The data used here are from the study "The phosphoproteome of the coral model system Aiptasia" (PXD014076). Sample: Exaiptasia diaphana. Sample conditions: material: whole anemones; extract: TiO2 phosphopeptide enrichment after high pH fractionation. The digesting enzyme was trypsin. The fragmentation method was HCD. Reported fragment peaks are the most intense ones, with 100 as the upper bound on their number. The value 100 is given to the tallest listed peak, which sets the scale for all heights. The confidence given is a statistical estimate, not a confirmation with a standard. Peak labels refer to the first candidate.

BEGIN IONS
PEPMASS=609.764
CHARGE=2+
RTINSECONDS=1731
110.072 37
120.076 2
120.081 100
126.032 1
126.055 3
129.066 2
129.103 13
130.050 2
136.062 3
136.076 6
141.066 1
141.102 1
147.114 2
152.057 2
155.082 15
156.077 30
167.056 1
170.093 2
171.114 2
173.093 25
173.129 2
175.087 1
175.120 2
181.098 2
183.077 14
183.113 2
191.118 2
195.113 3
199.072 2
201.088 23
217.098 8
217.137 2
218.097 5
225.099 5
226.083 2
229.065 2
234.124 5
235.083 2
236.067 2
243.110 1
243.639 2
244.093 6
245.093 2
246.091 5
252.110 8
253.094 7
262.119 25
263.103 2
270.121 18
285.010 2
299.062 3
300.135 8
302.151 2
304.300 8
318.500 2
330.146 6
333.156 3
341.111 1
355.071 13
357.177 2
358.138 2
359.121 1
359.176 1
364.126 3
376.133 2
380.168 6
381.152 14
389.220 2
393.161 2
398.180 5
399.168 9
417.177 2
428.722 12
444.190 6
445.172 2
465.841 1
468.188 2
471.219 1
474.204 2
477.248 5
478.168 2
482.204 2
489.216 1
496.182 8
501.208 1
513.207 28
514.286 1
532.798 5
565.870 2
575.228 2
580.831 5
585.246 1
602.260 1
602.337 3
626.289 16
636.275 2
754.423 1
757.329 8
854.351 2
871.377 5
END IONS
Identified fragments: immonium F at 120.081, immonium H at 110.072, y1 at 156.077, y4 at 513.207, a2 at 173.093, internal FN at 262.119, b2 at 201.088, y2 at 270.121, y5 at 626.289, y3-NH3 at 381.152, b2-H2O at 183.077, y4-NH3 at 496.182, y6 at 757.329, y2-H2O at 252.110, y2-NH3 at 253.094, b3-H2O at 330.146, internal DQ at 244.093, y3-H2O at 380.168, b4-H2O at 444.190, internal NM-CO at 218.097, y3 at 398.180, internal NM at 246.091, y7 at 871.377, internal FN-CO at 234.124, internal AFN at 333.156, b4-NH3 at 445.172, y7-NH3 at 854.351, internal FNM at 393.161, internal DQN at 358.138, b5-H2O at 575.228, internal NMID at 474.204, internal IDQ at 357.177, internal NMI at 359.176, internal IDQN at 471.219, internal QN at 243.110, y8-NH3++ at 501.208
Candidate: EAFNMIDQNH (firm)
Elemental formula: C51H75N15O18S | Share of listed intensity explained: 67% | Bond coverage: 8 of 9 | Neutral mass: 1217.513 Da